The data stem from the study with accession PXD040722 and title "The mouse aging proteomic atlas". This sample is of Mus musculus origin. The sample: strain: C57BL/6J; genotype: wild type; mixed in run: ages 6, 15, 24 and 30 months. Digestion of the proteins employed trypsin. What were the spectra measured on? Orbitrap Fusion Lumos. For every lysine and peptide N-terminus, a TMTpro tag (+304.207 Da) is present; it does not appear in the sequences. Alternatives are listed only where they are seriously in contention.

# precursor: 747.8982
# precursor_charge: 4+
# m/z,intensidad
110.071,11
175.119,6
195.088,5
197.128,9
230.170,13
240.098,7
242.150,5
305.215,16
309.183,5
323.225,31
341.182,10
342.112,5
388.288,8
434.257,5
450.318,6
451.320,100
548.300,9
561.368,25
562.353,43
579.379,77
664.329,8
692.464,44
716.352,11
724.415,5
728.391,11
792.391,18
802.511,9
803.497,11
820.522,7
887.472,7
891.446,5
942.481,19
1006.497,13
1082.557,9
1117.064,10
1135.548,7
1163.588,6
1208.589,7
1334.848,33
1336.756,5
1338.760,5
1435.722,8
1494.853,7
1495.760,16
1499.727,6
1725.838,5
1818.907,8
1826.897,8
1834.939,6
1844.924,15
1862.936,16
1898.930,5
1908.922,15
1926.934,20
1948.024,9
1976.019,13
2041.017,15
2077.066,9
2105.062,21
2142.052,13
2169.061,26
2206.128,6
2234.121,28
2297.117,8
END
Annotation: y1 +K = 451.320, y2 +Q = 579.379, y3 +L = 692.464, y4 +Q = 820.522, b4 = 792.391, b10 = 1499.727, b14 = 1926.934, b16 +LE = 2169.061, b17 +Q = 2297.117, y2-18 = 561.368, y2-17 = 562.353, y4-18 = 802.511, y4-17 = 803.497, b3-17 = 664.329, b4-64 = 728.391, b6-64 = 942.481, b8-64 = 1208.589, b10-64 = 1435.722, b14-64 = 1862.936, b14-18 = 1908.922, b15-64 = 1976.019, b16-64 = 2105.062, a14 = 1898.930, int. QL = 242.150, imm. H = 110.071, intact tag = 305.215
Sequences that fit: {"QTM[+15.9949]Q[-17.0265]VDEHARPQTTLEQLQK": "weak", "Q[-17.0265]TM[+15.9949]QVDEHARPQTTLEQLQK": "very weak"}
Observed mass: 2987.564 Da